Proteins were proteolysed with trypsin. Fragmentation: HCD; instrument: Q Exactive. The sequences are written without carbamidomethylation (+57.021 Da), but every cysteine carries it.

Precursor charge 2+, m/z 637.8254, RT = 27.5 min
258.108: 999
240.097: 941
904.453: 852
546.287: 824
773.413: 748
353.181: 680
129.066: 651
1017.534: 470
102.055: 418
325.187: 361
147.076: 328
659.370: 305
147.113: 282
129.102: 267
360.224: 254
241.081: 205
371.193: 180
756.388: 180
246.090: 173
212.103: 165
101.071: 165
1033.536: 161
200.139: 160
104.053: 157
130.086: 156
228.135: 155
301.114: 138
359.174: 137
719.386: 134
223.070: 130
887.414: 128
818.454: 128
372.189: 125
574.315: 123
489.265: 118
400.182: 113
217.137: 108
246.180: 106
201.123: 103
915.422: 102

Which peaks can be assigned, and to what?
y1 +K: 147.113
y2 +V: 246.180
y3 +N: 360.224
y4 +E: 489.265
y5 +G: 546.287
y6 +I: 659.370
y7 +N: 773.413
y8 +M: 904.453
y9 +I: 1017.534
b2 +EQ: 258.108
b3 +I: 371.193
b8: 915.422
y1-H2O: 129.102
y1-NH3: 130.086
y7-NH3: 756.388
b2-H2O: 240.097
b2-NH3: 241.081
b3-H2O: 353.181
a1: 102.055
int(NI-CO): 200.139
int(NI): 228.135
int(MN): 246.090
int(GEN): 301.114
int(IMN): 359.174
int(GENV): 400.182
immonium Q: 101.071
immonium M: 104.053

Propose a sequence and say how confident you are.
1. EQIMNIGENVK [near certain, 99%]

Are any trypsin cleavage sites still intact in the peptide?
No, none.

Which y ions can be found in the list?
y1, y2, y3, y4, y5, y6, y7, y8 and y9.